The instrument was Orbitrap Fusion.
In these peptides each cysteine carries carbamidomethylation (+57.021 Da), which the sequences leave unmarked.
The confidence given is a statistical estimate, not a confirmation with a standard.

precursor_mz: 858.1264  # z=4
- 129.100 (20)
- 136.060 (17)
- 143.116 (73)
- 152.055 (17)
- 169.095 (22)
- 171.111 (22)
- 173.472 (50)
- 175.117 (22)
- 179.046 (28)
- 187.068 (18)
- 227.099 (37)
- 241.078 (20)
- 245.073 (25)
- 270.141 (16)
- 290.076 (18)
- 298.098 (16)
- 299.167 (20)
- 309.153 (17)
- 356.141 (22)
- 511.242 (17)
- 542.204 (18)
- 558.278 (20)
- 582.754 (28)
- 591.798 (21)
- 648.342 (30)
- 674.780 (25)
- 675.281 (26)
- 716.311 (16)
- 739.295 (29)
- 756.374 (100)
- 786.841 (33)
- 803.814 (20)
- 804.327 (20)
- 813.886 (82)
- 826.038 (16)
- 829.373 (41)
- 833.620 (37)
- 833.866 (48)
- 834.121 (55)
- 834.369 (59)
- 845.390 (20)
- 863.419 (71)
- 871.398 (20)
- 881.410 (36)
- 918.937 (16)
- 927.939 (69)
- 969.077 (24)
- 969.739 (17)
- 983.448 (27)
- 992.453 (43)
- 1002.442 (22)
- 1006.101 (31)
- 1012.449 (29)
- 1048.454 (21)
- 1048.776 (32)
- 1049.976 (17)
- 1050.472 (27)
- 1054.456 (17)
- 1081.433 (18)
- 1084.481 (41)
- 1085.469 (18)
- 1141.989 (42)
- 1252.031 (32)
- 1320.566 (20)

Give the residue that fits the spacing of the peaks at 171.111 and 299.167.
Taking the difference yields 128.056, in agreement with glutamine (Q), residue mass 128.059.

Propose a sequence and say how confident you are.
* AVQQHQHGYDS[Phospho]DEEVDSELGTWEHQLRR | 0.99

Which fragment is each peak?
143.12 = a2, 171.11 = b2, 175.12 = y1, 245.07 = int DE, 299.17 = b3, 582.75 = b10++, 591.80 = y9++, 648.34 = y10++, 674.78 = b12-H3PO4++, 675.28 = b12-H3PO4++ iso1, 739.30 = b13-H3PO4++, 756.37 = y12++, 803.81 = b14-H3PO4++, 804.33 = b14-H3PO4++ iso1, 813.89 = y13++, 833.62 = precursor-H3PO4++++, 833.87 = precursor-H3PO4++++ iso1, 834.12 = precursor-H3PO4++++ iso2, 834.37 = precursor-H3PO4++++ iso3, 863.42 = y14++, 918.94 = y15-H2O++, 927.94 = y15++, 983.45 = y16-H2O++, 992.45 = y16++, 1049.98 = y17++, 1050.47 = y17++ iso1, 1084.48 = y18-H3PO4++, 1141.99 = y19-H3PO4++, 1252.03 = y21-H3PO4++, 1320.57 = y22-H3PO4++

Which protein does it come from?
SURP and G-patch domain-containing protein 1 (SUGP1, Q8IWZ8), residues 475 to 502.